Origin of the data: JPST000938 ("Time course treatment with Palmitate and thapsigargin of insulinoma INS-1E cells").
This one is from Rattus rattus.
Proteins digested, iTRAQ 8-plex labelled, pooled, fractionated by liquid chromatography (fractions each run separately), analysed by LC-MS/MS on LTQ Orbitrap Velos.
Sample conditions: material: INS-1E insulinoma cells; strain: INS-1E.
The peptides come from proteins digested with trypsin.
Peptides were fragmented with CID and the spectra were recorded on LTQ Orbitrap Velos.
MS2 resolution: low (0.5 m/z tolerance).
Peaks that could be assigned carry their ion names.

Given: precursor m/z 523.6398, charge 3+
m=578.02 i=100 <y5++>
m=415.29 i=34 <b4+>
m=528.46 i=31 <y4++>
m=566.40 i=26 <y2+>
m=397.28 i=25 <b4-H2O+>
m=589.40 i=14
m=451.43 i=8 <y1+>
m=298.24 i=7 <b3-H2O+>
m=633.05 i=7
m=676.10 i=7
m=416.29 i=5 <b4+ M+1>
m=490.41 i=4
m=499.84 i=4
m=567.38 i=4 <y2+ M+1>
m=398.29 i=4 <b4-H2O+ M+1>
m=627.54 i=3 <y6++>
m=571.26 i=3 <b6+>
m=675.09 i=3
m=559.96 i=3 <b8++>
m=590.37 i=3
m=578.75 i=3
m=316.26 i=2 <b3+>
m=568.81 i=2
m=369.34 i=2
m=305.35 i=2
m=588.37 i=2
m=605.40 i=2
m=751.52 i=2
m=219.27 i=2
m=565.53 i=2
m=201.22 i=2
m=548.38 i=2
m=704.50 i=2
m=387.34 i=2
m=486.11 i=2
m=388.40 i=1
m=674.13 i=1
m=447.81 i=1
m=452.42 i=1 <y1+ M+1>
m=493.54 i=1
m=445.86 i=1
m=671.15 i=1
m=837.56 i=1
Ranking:
- [+42.0106]-ADSVVGK[+304.2054]DK[+304.2054]: 0.99
Mods: acetylation on the N-terminus, an iTRAQ 8-plex tag on K7 and an iTRAQ 8-plex tag on K9 | Molecular formula: C54[13C]14H117N17[15N]2O22 | Calculated mass: 1567.9031 Da | Precursor error: -3.5 ppm | Bonds covered: 6 of 8 | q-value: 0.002 | Observed mass: 1567.898 Da